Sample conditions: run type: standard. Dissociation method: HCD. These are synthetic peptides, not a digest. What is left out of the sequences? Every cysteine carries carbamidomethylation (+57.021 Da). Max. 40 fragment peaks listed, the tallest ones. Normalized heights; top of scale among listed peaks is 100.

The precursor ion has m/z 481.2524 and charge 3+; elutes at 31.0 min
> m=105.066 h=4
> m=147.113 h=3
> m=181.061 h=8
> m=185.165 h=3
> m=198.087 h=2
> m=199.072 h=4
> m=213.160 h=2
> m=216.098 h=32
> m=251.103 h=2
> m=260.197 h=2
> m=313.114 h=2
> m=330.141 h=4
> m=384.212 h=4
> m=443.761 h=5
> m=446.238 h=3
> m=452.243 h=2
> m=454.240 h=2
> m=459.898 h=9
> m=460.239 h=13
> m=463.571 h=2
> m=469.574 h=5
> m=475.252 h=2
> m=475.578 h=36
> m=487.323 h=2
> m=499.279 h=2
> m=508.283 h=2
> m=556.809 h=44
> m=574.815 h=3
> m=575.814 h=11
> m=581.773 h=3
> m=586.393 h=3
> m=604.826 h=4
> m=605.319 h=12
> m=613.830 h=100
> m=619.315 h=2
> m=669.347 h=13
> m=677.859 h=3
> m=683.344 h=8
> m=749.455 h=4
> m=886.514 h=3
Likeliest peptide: SQNPEHYVQVLK - secure, 99%
Chemical formula: C64H100N18O20
Calculated monoisotopic mass: 1440.7361 Da
Error: -0.5 ppm
Bond coverage: 10 of 11
Assignments:
147.113 y1
260.197 y2
487.323 y4
586.393 y5
749.455 y6
886.514 y7
443.761 y7 2+
508.283 y8 2+
556.809 y9 2+
613.830 y10 2+
677.859 y11 2+
452.243 y11 3+
216.098 b2
330.141 b3
499.279 y8-H2O 2+
604.826 y10-H2O 2+
605.319 y10-NH3 2+
669.347 y11-NH3 2+
198.087 b2-H2O
199.072 b2-NH3
313.114 b3-NH3
475.252 precursor-H2O 3+
475.578 precursor-NH3 3+
185.165 int. VL-CO
213.160 int. VL